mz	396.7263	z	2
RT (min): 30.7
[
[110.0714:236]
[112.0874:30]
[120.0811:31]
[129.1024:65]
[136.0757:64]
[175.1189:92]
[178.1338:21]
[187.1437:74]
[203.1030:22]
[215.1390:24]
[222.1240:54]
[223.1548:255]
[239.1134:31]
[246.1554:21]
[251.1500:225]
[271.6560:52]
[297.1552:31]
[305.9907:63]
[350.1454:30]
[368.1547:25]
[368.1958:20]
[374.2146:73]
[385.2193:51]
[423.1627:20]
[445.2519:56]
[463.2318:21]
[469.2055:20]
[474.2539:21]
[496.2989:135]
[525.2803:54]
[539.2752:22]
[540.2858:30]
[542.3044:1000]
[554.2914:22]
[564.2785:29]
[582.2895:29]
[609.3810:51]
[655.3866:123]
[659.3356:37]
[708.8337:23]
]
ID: HLPAQAR
How sure: 99%
Formula: C34H57N13O9; Monoisotopic mass: 791.4402 Da; Error: -2.7 ppm; Matched intensity: 69%; Bond coverage: 6 of 6; Protein match: Mitotic checkpoint serine/threonine-protein kinase BUB1 (BUB1, O43683); Position in protein: 151-157; Species: Homo sapiens; Order taken from the database: none
Ions assigned: y5 542.3044; a2 223.1548; imm H 110.0714; b2 251.1500; y6 655.3866; y1 175.1189; y3 374.2146; y4 445.2519; y5-NH3 525.2803; y5++ 271.6560; internal PAQ 297.1552; imm R-NH3 112.0874; y2 246.1554; internal PAQA 368.1958

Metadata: Sample from Homo sapiens. MS2 fragmentation method: HCD.